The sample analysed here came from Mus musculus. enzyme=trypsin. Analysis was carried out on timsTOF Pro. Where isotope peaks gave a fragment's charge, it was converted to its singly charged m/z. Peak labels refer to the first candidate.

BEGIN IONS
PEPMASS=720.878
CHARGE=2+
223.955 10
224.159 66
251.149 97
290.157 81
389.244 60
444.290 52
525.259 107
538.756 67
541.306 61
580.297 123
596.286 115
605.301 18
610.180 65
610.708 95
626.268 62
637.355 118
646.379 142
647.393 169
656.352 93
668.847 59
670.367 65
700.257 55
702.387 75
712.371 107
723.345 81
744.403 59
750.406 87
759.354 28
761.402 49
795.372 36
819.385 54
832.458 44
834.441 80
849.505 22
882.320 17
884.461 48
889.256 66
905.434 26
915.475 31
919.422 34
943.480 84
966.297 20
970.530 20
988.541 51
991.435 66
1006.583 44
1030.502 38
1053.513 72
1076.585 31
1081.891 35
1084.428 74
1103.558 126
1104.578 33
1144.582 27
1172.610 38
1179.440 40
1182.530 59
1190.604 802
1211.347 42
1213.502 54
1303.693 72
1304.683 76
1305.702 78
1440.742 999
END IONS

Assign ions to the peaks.
ion	m/z
y3	389.24
y6	646.38
y7	761.40
y8	832.46
y10	988.54
y11	1103.56
y12	1190.60
y13	1303.69
b2	251.15
b8	795.37
y7-NH3	744.40
y10-H2O	970.53
y12-H2O	1172.61
parent-NH3++	712.37
parent	1440.74

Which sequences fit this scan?
HLSDGVADSGLTLR
Probability correct: 99%
Could also be: none in contention

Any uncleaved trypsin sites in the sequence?
None.

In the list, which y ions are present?
y3, y6, y7, y8, y10, y11, y12 and y13.

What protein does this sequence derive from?
Mitochondrial Rho GTPase 1 (Rhot1, Q8BG51), residues 249 to 262.

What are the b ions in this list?
b2 and b8.